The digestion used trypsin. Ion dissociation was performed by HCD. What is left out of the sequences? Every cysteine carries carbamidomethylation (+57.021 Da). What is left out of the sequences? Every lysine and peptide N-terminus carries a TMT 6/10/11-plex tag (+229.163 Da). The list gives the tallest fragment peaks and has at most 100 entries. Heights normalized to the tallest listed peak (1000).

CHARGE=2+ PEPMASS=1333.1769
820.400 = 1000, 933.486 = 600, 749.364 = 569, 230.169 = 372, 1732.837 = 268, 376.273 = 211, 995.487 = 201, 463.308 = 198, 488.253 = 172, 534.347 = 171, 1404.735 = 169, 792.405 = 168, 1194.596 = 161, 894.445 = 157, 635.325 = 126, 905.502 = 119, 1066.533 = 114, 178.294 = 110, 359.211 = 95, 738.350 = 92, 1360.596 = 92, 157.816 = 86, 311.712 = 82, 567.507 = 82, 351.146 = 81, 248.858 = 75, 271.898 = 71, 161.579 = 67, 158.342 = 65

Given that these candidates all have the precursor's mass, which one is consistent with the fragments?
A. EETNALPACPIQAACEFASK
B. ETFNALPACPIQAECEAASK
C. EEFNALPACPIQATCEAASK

Option C. How many b and y ions match? 5 for A, 7 for B and 15 for C.

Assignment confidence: 99%
Marked peaks: 376.273 -> y1, 463.308 -> y2, 534.347 -> y3, 894.445 -> y6, 995.487 -> y7, 1066.533 -> y8, 1194.596 -> y9, 1404.735 -> y11, 1732.837 -> y14, 359.211 -> b1, 488.253 -> b2, 635.325 -> b3, 749.364 -> b4, 820.400 -> b5, 933.486 -> b6, 792.405 -> a5, 230.169 -> intact tag